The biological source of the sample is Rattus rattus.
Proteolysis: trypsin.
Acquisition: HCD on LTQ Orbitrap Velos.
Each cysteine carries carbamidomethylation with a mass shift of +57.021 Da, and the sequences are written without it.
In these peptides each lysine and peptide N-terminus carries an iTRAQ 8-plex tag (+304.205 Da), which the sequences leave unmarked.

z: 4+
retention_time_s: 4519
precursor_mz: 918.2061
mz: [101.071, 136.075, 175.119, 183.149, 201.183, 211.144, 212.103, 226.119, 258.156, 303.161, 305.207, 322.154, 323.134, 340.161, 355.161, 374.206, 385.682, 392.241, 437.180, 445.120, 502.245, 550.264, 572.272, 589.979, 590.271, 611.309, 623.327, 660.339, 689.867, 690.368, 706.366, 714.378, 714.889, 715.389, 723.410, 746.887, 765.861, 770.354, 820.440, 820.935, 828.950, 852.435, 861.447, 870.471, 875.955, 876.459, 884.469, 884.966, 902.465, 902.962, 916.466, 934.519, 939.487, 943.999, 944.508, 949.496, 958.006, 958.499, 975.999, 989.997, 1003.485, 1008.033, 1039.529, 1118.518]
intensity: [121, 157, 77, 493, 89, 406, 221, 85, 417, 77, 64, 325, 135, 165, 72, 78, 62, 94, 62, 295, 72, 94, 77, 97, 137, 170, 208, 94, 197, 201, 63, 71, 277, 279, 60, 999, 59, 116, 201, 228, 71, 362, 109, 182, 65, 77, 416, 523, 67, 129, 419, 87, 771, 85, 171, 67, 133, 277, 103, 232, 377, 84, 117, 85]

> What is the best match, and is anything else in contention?
  SSSGM[Oxidation]PIRIENPNQFVPLYTDPQEVLDM[Oxidation]R - 99%

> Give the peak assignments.
101.07 (Imm-Q), 136.08 (Imm-Y), 175.12 (y(1)), 258.16 (y(2)-CH4SO), 305.21 (intact tag), 322.15 (y(2)), 340.16 (int. PNQ), 355.16 (int. PQE), 374.21 (int. PLY), 392.24 (b(1)), 437.18 (y(3)), 502.25 (y(8)++), 550.26 (y(4)), 590.27 (int. PLYTD), 623.33 (b(4)), 689.87 (b(10)++), 690.37 (b(10)++ M+1), 706.37 (b(5)-CH4SO), 714.38 (y(6)-CH4SO), 723.41 (int. PIRIEN), 746.89 (b(11)++), 770.35 (b(5)), 852.44 (b(13)++), 916.47 (b(14)++), 939.49 (y(8)-CH4SO), 990.00 (b(15)++), 1003.49 (y(8)), 1039.53 (b(16)++), 1118.52 (y(9))

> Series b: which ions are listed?
b1, b4, b5, b10, b11, b13, b14, b15 and b16.

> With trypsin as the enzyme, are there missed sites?
The sequence shows 1: after R8.